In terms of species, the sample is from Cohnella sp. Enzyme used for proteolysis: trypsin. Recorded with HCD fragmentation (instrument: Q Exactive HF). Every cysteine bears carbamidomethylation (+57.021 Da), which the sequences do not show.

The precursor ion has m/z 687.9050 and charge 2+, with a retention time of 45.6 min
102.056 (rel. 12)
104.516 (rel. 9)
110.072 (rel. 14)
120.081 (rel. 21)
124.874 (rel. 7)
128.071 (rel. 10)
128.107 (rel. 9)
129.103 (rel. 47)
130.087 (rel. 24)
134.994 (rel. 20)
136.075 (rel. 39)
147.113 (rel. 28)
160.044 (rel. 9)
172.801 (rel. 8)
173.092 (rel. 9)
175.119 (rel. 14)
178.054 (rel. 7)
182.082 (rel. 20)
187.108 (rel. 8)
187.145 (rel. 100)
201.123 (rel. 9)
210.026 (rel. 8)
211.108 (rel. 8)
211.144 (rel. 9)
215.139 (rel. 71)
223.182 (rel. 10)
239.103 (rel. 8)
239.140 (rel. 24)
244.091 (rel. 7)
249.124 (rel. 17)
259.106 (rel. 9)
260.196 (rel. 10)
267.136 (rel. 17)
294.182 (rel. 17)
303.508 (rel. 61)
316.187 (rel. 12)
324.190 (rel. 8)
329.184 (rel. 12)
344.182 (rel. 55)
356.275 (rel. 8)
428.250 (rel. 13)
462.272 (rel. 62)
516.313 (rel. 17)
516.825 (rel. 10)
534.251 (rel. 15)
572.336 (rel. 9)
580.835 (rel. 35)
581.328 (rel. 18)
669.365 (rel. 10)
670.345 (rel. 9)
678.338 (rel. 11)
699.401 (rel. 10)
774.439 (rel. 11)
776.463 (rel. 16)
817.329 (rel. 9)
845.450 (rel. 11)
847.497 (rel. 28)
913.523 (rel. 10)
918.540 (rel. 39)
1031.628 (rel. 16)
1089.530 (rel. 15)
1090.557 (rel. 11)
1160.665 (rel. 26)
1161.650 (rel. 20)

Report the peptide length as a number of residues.
13 residues.

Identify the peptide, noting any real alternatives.
  TIEIAASKVPAFK (high, 99%)

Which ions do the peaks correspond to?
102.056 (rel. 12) Imm-E
104.516 (rel. 9) none
110.072 (rel. 14) none
120.081 (rel. 21) Imm-F
124.874 (rel. 7) none
128.071 (rel. 10) none
128.107 (rel. 9) none
129.103 (rel. 47) y1-H2O
130.087 (rel. 24) y1-NH3
134.994 (rel. 20) none
136.075 (rel. 39) none
147.113 (rel. 28) y1
160.044 (rel. 9) none
172.801 (rel. 8) none
173.092 (rel. 9) none
175.119 (rel. 14) none
178.054 (rel. 7) none
182.082 (rel. 20) none
187.108 (rel. 8) none
187.145 (rel. 100) a2
201.123 (rel. 9) none
210.026 (rel. 8) none
211.108 (rel. 8) none
211.144 (rel. 9) none
215.139 (rel. 71) b2
223.182 (rel. 10) none
239.103 (rel. 8) none
239.140 (rel. 24) none
244.091 (rel. 7) none
249.124 (rel. 17) none
259.106 (rel. 9) none
260.196 (rel. 10) none
267.136 (rel. 17) none
294.182 (rel. 17) y2
303.508 (rel. 61) none
316.187 (rel. 12) a3
324.190 (rel. 8) none
329.184 (rel. 12) none
344.182 (rel. 55) b3
356.275 (rel. 8) none
428.250 (rel. 13) none
462.272 (rel. 62) y4
516.313 (rel. 17) y10 2+
516.825 (rel. 10) none
534.251 (rel. 15) none
572.336 (rel. 9) none
580.835 (rel. 35) y11 2+
581.328 (rel. 18) b6-H2O
669.365 (rel. 10) none
670.345 (rel. 9) none
678.338 (rel. 11) none
699.401 (rel. 10) none
774.439 (rel. 11) none
776.463 (rel. 16) y7
817.329 (rel. 9) none
845.450 (rel. 11) none
847.497 (rel. 28) y8
913.523 (rel. 10) b9
918.540 (rel. 39) y9
1031.628 (rel. 16) y10
1089.530 (rel. 15) none
1090.557 (rel. 11) none
1160.665 (rel. 26) y11
1161.650 (rel. 20) none

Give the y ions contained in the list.
y1, y2, y4, y7, y8, y9, y10 and y11.

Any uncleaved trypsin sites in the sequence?
1 skipped, after K8.